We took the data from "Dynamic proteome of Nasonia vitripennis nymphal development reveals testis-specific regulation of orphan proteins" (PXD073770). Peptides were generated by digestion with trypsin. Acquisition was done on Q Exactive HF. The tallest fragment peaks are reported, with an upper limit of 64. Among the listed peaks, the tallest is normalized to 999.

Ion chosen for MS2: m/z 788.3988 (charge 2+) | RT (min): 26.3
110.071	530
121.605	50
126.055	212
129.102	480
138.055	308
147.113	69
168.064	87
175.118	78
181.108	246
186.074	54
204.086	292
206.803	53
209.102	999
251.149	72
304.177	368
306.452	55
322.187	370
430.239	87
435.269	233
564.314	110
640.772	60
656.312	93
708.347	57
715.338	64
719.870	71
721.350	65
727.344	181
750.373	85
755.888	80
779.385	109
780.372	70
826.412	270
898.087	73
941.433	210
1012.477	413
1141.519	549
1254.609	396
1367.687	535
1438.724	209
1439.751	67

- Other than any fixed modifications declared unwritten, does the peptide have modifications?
  No modification to report.

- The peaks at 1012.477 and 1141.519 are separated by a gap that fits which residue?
  A difference of 129.042 is observed; it matches glutamate (E), residue mass 129.043.

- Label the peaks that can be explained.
  175.118 -> y1 +R, 656.312 -> y5, 727.344 -> y6 +A, 826.412 -> y7 +V, 941.433 -> y8 +D, 1012.477 -> y9 +A, 1141.519 -> y10 +E, 1254.609 -> y11 +L, 1367.687 -> y12 +L, 1438.724 -> y13 +A, 719.870 -> y13++, 209.102 -> b2 +HA, 322.187 -> b3 +L, 435.269 -> b4 +L, 564.314 -> b5 +E, 750.373 -> b7 +AD, 304.177 -> b3-H2O, 181.108 -> a2, 779.385 -> prec-H2O++, 110.071 -> Imm-H

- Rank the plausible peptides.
  HALLEADVASHQER (prob. 0.99)

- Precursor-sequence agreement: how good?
  Computed m/z 788.3973, giving +1.9 ppm error.

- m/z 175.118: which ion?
  The peak at m/z 175.118 is assigned to y1, which represents the last residue (R), charge 1+.